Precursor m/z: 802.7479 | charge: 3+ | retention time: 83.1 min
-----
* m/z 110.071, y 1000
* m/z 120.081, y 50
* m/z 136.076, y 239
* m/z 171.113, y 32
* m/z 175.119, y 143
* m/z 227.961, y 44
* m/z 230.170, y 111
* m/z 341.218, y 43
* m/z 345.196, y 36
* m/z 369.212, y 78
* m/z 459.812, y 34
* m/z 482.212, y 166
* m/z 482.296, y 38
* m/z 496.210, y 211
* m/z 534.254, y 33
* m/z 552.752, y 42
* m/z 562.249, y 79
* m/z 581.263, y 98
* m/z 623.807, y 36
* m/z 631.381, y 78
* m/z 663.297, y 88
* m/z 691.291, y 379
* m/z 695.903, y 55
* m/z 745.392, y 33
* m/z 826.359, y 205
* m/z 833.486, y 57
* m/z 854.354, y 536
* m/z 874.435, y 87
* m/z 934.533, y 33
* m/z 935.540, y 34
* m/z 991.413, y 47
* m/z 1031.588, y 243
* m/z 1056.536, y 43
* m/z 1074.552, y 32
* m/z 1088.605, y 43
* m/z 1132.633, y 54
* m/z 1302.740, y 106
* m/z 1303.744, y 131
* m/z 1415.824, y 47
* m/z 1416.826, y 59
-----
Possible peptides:
1) (+229.16)-DGC(+57.02)EYHLGLTPTGILVFER - 99%
Chemical formula: C105[13C]4H169N26[15N]O32S
Theoretical neutral mass: 2405.2252 Da
Precursor error: -1.4 ppm
Intensity explained: 86%
Species: Drosophila melanogaster
Observed mass: 2405.222 Da
Order not fixed by the main ion series: G2-C3, G13-E18
Assigned peaks:
-----
* m/z 110.071, y 1000, id H immonium
* m/z 120.081, y 50, id F immonium
* m/z 136.076, y 239, id Y immonium
* m/z 171.113, y 32, id LG internal
* m/z 175.119, y 143, id y1+
* m/z 227.961, y 44, id none
* m/z 230.170, y 111, id tag ion
* m/z 341.218, y 43, id none
* m/z 345.196, y 36, id b1+
* m/z 369.212, y 78, id GLTP internal
* m/z 459.812, y 34, id none
* m/z 482.212, y 166, id none
* m/z 482.296, y 38, id PTGIL internal
* m/z 496.210, y 211, id b6++
* m/z 534.254, y 33, id a3+
* m/z 552.752, y 42, id b7++
* m/z 562.249, y 79, id b3+
* m/z 581.263, y 98, id b8++
* m/z 623.807, y 36, id none
* m/z 631.381, y 78, id none
* m/z 663.297, y 88, id a4+
* m/z 691.291, y 379, id b4+
* m/z 695.903, y 55, id none
* m/z 745.392, y 33, id none
* m/z 826.359, y 205, id a5+
* m/z 833.486, y 57, id y7+
* m/z 854.354, y 536, id b5+
* m/z 874.435, y 87, id none
* m/z 934.533, y 33, id y8+
* m/z 935.540, y 34, id y8+ isotope
* m/z 991.413, y 47, id b6+
* m/z 1031.588, y 243, id y9+
* m/z 1056.536, y 43, id none
* m/z 1074.552, y 32, id none
* m/z 1088.605, y 43, id none
* m/z 1132.633, y 54, id y10+
* m/z 1302.740, y 106, id y12+
* m/z 1303.744, y 131, id y12+ isotope
* m/z 1415.824, y 47, id y13+
* m/z 1416.826, y 59, id y13+ isotope
-----

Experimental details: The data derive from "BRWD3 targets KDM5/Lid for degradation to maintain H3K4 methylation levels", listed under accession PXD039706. Origin (species): Drosophila melanogaster. Experimental condition: material: embryos; time: 18-24 h after egg laying; extract: anti-HA immunoprecipitation; mixed conditions: BRWD3-HA IP and Oregon-R control IP, 3 replicates each. The proteins had been digested by trypsin. For these measurements the instrument was Orbitrap Fusion and fragmentation was done by HCD.